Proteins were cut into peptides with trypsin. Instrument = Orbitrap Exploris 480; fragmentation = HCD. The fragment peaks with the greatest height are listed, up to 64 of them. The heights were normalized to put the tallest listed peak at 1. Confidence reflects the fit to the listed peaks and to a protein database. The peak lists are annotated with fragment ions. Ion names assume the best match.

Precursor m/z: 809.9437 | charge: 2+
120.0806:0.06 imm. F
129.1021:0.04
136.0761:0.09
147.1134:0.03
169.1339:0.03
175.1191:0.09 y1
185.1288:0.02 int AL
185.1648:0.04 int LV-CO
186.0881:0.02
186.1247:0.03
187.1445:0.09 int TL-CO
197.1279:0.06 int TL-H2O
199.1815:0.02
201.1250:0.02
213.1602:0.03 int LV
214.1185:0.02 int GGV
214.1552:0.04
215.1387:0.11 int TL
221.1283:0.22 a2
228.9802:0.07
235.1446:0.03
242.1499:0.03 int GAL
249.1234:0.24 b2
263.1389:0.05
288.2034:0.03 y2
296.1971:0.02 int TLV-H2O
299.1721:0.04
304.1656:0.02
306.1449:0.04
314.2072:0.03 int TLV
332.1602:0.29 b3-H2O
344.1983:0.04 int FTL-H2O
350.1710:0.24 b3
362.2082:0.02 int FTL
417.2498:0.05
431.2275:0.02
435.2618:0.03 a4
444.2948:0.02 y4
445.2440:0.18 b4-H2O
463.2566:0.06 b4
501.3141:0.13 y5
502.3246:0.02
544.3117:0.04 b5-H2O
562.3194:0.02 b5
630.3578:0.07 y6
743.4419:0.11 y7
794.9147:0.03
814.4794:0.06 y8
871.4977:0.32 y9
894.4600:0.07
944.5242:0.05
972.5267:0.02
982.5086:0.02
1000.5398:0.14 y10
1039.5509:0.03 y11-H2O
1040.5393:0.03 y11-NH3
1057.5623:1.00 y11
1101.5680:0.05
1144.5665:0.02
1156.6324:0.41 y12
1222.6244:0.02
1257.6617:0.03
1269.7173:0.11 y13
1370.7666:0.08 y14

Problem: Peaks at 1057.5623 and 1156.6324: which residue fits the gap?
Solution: Observed difference: 99.0701. Matching residue: valine (V). Residue mass: 99.0684.

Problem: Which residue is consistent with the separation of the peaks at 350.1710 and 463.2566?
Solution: The peaks are 113.0856 apart, matching leucine or isoleucine (L/I) with residue mass 113.0841.

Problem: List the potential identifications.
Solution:
* TFTLVGEGALEGGVIR (99%)

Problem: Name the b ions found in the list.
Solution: b2, b3, b4 and b5.

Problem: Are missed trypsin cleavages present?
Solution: None.

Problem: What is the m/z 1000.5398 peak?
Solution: At m/z 1000.5398: y10, corresponding to the last 10 residues (EGALEGGVIR), charge 1+.

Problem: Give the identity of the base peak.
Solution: Ion: y11. m/z: 1057.5623. Corresponds to the last 11 residues (GEGALEGGVIR), charge 1+.